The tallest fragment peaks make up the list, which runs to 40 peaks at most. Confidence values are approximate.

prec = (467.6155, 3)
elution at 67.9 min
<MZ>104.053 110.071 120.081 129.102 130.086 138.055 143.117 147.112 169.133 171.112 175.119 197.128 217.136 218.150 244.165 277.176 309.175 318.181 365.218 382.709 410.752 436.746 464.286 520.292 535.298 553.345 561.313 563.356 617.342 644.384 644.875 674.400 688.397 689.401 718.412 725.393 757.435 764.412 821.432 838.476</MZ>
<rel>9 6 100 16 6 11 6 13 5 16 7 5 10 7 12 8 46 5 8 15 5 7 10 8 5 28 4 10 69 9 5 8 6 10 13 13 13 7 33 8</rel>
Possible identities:
* LDRPVSGLVVFAK (prob. 99%)
Molecular formula: C65H109N17O17; Calculated monoisotopic mass: 1399.8187 Da; Precursor mass error: +4.2 ppm; Bond coverage: 7 of 12; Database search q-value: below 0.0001; Neutral mass: 1399.825 Da; Residues whose order the peaks leave open: L1-V5, S6-G7
What each peak is: 120.081 F immonium | 129.102 y1-H2O+ | 130.086 y1-NH3+ | 147.112 y1+ | 218.150 y2+ | 365.218 y3+ | 410.752 y8++ | 464.286 y4+ | 563.356 y5+ | 725.393 b7+ | 838.476 b8+
Probably co-isolated: IGFPVM(ox)VR, 2+, precursor 467.76. Ions: 171.112 b2+ | 175.119 y1+ | 318.181 b3+ | 520.292 y4+ | 617.342 y5+ | 764.412 y6+ | 821.432 y7+

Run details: The protease here was trypsin. Spectra were acquired by HCD fragmentation; the instrument was Orbitrap Exploris 480.